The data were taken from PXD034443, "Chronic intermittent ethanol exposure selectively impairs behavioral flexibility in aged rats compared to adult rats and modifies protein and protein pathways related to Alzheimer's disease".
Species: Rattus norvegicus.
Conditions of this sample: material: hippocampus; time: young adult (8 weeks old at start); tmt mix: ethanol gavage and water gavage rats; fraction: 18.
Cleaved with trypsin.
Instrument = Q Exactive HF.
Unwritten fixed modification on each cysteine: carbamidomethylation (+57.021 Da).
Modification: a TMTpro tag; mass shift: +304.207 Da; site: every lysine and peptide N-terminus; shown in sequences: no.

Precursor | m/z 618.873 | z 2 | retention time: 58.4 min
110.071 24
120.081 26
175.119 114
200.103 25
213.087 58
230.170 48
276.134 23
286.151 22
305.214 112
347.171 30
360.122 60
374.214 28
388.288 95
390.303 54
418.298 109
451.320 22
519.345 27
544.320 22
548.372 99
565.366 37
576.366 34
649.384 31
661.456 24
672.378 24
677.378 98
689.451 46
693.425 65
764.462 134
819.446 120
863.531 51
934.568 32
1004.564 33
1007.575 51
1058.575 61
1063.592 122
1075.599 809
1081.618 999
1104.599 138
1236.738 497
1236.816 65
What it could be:
  IFQAVAQR	near certain, 99%
Modifications: only the fixed ones | Bond coverage: 7 of 7 | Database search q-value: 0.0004 | From protein: Long-chain fatty acid transport protein 1 (Slc27a1, P97849) | Protein positions: 81-88 | Taxon: Rattus norvegicus | Precursor neutral mass: 1235.731 Da
Peak labels: 120.08 = imm(F) | 175.12 = y1 | 286.15 = y2-NH3 | 305.21 = cleaved tag | 374.21 = y3 | 390.30 = a1 | 418.30 = b1 | 544.32 = y5 | 565.37 = b2 | 672.38 = y6 | 693.43 = b3 | 764.46 = b4 | 819.45 = y7 | 863.53 = b5 | 934.57 = b6 | 1236.74 = parent